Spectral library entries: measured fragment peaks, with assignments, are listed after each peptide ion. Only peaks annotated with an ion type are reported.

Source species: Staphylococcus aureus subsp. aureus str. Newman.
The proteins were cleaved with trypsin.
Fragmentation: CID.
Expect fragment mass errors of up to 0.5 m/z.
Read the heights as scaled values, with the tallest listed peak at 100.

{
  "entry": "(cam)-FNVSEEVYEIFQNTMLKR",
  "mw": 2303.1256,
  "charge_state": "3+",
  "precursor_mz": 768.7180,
  "x": [319.16, 418.21, 722.29, 836.28, 900.76, 944.32, 993.84, 1050.91],
  "rel": [8, 5, 6, 16, 30, 100, 75, 15],
  "annotation": ["b2", "b3", "y11(2+)", "y13(2+)", "y14(2+)", "y15(2+)", "y16(2+)", "y17(2+)"]
}
Estimated probability: 85%